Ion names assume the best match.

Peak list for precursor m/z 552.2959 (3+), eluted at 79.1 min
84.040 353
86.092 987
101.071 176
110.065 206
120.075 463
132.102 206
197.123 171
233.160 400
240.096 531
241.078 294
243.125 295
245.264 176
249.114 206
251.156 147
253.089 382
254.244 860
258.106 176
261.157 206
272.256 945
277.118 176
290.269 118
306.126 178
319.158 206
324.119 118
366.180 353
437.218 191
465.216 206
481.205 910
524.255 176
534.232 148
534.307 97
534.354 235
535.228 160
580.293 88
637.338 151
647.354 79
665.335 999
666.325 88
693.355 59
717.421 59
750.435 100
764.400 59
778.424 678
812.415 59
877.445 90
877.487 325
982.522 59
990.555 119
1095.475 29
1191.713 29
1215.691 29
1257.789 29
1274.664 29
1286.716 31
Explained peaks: y(1) +L (132.102), b(3) +DLH (366.180), b(4) +D (481.205), b(6) +AI (665.335), b(7) +L (778.424), b(8) +V (877.487), b(9) +L (990.555), b(5)-H2O (534.232), a(6) (637.338), int(LHDA) (437.218), imm Q (101.071)
Assignment: DLHDAILVLFEQEL - 0.99
Molecular formula: C76H119N17O24 | Intensity explained: 31% | Backbone bonds with an ion: 7 of 13 | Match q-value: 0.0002 | Stretches of unproven order: D1-H3, A5-I6, F10-E13

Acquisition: The peptides come from proteins digested with trypsin.